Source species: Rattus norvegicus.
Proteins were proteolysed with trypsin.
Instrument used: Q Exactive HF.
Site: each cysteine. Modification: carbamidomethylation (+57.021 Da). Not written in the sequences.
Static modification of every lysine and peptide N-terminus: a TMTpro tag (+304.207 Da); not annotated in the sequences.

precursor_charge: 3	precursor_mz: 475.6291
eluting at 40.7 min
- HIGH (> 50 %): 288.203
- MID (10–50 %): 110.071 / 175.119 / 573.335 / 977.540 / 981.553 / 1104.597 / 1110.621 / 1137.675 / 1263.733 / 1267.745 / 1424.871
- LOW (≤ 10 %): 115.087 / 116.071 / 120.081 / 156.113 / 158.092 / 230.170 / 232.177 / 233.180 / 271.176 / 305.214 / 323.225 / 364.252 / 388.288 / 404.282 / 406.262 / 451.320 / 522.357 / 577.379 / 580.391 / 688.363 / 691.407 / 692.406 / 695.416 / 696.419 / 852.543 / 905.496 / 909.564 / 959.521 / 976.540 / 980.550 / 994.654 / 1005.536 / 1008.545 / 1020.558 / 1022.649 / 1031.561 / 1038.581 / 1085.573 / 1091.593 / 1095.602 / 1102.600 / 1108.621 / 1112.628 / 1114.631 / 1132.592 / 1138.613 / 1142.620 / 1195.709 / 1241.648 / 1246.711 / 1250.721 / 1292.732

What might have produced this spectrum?
  KDGLDLR: near certain

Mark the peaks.
mz,ion
158.092,y1-17
175.119,y1
271.176,y2-17
288.203,y2
305.214,tag ion
573.335,y5
688.363,y6
852.543,b2
909.564,b3
994.654,a4
1022.649,b4
1137.675,b5
1424.871,precursor

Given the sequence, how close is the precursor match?
With a calculated m/z of 475.6287, the error comes to +0.7 ppm.